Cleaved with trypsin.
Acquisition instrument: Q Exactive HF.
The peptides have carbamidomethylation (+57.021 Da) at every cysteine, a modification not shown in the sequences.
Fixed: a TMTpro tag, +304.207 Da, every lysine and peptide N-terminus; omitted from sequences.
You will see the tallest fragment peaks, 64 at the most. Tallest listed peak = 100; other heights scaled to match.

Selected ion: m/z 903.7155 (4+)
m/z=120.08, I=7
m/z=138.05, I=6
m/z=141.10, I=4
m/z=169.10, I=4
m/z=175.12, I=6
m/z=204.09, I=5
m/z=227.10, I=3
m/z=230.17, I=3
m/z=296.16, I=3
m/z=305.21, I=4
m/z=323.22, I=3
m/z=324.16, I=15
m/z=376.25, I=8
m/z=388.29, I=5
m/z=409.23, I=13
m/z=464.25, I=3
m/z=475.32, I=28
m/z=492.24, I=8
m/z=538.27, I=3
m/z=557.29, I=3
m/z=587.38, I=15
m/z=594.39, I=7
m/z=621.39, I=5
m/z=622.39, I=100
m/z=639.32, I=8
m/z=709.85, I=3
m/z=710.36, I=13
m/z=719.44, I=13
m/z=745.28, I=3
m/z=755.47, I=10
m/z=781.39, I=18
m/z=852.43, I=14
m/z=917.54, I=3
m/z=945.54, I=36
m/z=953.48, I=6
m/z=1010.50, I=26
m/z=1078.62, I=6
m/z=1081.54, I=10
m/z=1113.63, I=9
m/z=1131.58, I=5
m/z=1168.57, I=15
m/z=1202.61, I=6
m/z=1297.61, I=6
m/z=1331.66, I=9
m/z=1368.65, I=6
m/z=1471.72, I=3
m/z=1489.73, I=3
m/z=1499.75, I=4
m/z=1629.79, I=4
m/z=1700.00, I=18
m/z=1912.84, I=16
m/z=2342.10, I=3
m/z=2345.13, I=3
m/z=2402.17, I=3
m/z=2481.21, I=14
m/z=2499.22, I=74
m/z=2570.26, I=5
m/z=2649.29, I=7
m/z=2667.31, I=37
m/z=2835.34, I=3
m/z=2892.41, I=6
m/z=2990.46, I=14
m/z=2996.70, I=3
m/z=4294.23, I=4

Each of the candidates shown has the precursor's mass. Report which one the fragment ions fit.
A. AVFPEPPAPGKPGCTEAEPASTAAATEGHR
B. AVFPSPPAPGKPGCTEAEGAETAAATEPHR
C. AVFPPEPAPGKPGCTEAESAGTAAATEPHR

Final answer: C, AVFPPEPAPGKPGCTEAESAGTAAATEPHR.

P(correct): 99%
Fragment annotation:
m/z 120.08: immonium F
m/z 141.10: internal PA-CO
m/z 169.10: internal PA
m/z 175.12: y1
m/z 227.10: internal PE
m/z 305.21: whole tag
m/z 324.16: internal PPE
m/z 376.25: b1
m/z 409.23: y3
m/z 475.32: b2
m/z 492.24: internal PPEPA
m/z 538.27: y4
m/z 587.38: internal PGK
m/z 594.39: a3
m/z 622.39: b3
m/z 639.32: y5
m/z 710.36: y6
m/z 719.44: b4
m/z 755.47: internal PAPGK
m/z 781.39: y7
m/z 852.43: y8
m/z 917.54: a6
m/z 945.54: b6
m/z 953.48: y9
m/z 1010.50: y10
m/z 1081.54: y11
m/z 1113.63: b8
m/z 1168.57: y12
m/z 1297.61: y13
m/z 1368.65: y14
m/z 1700.00: b11
m/z 1912.84: y19
m/z 2345.13: y20
m/z 2402.17: y21
m/z 2481.21: y22-H2O
m/z 2499.22: y22
m/z 2570.26: y23
m/z 2649.29: y24-H2O
m/z 2667.31: y24
m/z 2990.46: y27